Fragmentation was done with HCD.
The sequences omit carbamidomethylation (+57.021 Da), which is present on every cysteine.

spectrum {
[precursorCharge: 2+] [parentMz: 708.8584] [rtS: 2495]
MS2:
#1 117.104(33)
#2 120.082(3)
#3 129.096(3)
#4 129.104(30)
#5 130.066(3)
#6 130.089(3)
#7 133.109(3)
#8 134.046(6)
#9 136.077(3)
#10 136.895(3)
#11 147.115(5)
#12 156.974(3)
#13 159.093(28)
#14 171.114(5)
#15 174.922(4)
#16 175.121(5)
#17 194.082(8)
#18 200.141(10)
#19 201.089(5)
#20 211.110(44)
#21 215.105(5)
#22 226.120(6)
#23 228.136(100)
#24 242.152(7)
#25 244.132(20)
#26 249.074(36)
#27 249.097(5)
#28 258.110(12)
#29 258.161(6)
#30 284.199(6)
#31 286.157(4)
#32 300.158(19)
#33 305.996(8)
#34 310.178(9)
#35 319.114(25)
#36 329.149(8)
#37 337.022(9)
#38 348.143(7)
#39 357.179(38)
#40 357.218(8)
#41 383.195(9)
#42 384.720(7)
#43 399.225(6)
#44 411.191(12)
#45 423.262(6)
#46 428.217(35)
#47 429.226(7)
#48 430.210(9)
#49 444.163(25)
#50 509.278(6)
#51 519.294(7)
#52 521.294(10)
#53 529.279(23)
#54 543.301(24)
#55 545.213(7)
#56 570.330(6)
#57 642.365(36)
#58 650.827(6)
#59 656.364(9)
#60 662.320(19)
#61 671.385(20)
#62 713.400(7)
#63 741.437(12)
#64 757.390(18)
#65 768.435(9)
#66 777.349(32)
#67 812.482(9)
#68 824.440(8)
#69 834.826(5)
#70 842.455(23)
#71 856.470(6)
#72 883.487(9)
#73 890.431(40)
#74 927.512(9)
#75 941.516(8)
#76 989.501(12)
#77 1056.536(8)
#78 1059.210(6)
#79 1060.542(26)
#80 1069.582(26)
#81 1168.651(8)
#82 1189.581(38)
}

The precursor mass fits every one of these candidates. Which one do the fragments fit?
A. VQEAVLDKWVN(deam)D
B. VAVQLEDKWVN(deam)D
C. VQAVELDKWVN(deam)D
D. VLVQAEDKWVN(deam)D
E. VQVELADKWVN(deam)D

A, sequence VQEAVLDKWVN(deam)D. b and y ions with a match: 15 for A, 9 for B, 11 for C, 8 for D and 10 for E.

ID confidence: secure, 99%
Labelled peaks:
  228.136 b2+
  211.110 b2-NH3+
  890.431 y7+
  1189.581 y10+
  357.179 b3+
  249.074 y2+
  428.217 b4+
  777.349 y6+
  159.093 imm W
  1069.582 b9+
  1060.542 y9+
  543.301 int(LDKW)
  529.279 int(DKWV)
  244.132 int(DK)
  300.158 int(EAV)
  662.320 y5+
  258.110 int(QE)
  989.501 y8+
  411.191 b4-NH3+
  200.141 a2+
  883.487 b8+
  430.210 int(DKW)
  357.218 int(LDK)
  1168.651 b10+
  329.149 int(QEA)
  348.143 y3+
  399.225 int(AVLD)
  509.278 b5-H2O+
  134.046 y1+
  258.161 int(WV-CO)
  284.199 int(AVL)
  201.089 int(EA)
  171.114 int(AV)
  215.105 int(VN(deam))
  286.157 int(WV)